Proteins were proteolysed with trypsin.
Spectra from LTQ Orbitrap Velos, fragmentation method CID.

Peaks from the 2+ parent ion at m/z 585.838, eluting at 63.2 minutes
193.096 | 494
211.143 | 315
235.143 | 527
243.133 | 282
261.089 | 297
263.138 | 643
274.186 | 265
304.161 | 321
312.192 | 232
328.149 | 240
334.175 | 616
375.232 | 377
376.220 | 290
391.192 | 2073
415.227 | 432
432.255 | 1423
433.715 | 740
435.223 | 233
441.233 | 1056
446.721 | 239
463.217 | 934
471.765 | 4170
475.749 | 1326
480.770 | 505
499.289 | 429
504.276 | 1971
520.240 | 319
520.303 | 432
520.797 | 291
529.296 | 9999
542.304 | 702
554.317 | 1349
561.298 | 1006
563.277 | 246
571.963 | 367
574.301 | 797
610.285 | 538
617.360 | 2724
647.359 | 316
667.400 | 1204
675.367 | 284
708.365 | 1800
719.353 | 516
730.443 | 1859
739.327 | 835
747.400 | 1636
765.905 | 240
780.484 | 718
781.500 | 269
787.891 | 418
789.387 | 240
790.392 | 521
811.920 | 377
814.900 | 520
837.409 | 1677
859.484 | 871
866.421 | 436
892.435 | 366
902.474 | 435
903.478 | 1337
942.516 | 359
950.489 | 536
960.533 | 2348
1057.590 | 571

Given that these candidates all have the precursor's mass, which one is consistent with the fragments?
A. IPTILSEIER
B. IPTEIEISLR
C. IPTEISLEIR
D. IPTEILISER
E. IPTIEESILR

D, IPTEILISER.

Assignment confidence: 99%
Peak identities: 211.143 -> b2+; 243.133 -> EI internal; 304.161 -> y2+; 312.192 -> b3+; 328.149 -> PTE internal; 391.192 -> y3+; 441.233 -> b4+; 471.765 -> y8-H2O++; 480.770 -> y8++; 504.276 -> y4+; 529.296 -> y9++; 554.317 -> b5+; 617.360 -> y5+; 667.400 -> b6+; 730.443 -> y6+; 780.484 -> b7+; 859.484 -> y7+; 942.516 -> y8-H2O+; 960.533 -> y8+; 1057.590 -> y9+